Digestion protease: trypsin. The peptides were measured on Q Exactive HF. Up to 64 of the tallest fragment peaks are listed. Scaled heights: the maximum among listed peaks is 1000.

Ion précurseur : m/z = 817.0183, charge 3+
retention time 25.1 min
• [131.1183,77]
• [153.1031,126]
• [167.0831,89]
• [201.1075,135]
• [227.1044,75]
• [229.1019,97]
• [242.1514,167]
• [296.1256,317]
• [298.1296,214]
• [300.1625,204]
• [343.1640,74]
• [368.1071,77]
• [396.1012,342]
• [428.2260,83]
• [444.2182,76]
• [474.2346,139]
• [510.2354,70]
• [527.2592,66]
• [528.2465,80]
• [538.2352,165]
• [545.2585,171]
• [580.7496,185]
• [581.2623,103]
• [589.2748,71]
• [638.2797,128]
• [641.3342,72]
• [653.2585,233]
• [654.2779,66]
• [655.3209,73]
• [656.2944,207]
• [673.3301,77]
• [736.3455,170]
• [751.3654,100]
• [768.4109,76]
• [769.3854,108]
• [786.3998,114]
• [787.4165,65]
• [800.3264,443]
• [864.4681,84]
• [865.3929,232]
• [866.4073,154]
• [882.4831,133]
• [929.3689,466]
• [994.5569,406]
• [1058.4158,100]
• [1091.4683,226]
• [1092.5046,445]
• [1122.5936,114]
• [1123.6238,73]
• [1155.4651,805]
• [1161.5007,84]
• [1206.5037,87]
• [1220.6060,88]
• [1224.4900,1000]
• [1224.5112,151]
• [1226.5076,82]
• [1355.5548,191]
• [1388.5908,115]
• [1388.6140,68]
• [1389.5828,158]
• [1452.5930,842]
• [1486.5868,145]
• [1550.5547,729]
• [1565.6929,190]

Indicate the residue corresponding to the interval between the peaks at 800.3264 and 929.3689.
Between the peaks lies a gap of 129.0425, matching glutamate (E), for which the residue mass is 129.0426.

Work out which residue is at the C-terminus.
R (arginine).

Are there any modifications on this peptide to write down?
Yes, the peptide carries phosphorylation on S11 and oxidation on M18.

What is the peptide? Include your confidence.
LQTTDNLLPMS[+79.9663]PEEFDEM[+15.9949]SR (firm, 99%)

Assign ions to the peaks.
y10-H3PO4 = 1224.49; y12-H3PO4 = 1452.59; y9 = 1155.47; y12 = 1550.55; y7 = 929.37; y6 = 800.33; int. PMS[+79.9663] = 396.10; y5 = 653.26; y9-CH4SO = 1091.47; b6-NH3 = 656.29; b2 = 242.15; y4 = 538.24; y4-CH4SO = 474.23; int. PM-CO = 201.11; b7 = 786.40; y8 = 1058.42; int. PM = 229.10; int. PE = 227.10; int. DNL = 343.16